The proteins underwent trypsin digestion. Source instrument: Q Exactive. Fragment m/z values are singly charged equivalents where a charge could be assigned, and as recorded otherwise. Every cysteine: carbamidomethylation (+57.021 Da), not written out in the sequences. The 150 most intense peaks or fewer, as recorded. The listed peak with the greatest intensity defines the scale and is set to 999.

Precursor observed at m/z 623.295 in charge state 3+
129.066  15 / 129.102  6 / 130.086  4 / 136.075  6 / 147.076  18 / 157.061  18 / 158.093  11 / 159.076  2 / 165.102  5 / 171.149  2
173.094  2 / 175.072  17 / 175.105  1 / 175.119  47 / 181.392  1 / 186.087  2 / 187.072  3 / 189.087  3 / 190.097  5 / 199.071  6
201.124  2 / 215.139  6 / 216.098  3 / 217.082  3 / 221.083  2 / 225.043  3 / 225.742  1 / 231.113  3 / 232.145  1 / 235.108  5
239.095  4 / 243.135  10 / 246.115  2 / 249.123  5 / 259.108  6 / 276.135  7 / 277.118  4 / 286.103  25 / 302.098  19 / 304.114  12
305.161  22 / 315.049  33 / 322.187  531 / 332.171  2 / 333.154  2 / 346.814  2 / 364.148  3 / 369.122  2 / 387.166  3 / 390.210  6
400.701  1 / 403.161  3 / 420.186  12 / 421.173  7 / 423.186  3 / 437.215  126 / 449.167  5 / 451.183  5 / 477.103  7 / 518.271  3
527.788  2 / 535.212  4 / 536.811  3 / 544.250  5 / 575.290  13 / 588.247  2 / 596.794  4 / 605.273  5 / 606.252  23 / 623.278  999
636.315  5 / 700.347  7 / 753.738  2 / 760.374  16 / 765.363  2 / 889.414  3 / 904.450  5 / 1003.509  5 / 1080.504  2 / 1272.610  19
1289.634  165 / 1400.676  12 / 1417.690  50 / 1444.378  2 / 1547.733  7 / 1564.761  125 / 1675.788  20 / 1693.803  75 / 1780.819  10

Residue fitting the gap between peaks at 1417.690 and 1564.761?
The step is 147.071; phenylalanine (F) has residue mass 147.068 and matches it.

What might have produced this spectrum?
SSEFQPRFEGQGQSQR (prob. 99%)

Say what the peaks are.
a2 147.076 | b2-H2O 157.061 | y1-NH3 158.093 | int(EG-CO) 159.076 | b2 175.072 | y1 175.119 | int(GQ) 186.087 | int(EG) 187.072 | int(SE-CO) 189.087 | int(SE-H2O) 199.071 | int(QS) 216.098 | int(SE) 217.082 | int(EF-CO) 249.123 | int(EF-H2O) 259.108 | int(FQ) 276.135 | int(EF) 277.118 | b3-H2O 286.103 | b3 304.114 | int(SEF) 364.148 | y3 390.210 | a4 423.186 | b4 451.183 | y4 518.271 | y5 575.290 | y10 2+ 596.794 | y11-H2O 2+ 636.315 | y12-H2O 2+ 700.347 | y7 760.374 | y8 889.414 | y11-NH3 1272.610 | y11 1289.634 | y12-NH3 1400.676 | y12 1417.690 | y13-NH3 1547.733 | y13 1564.761 | y14-H2O 1675.788 | y14 1693.803

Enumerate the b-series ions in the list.
b2, b3 and b4.

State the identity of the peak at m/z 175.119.
The identity of the m/z 175.119 peak is y1: the last residue (R), charge 1+.

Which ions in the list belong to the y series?
y1, y3, y4, y5, y7, y8, y10, y11, y12, y13 and y14.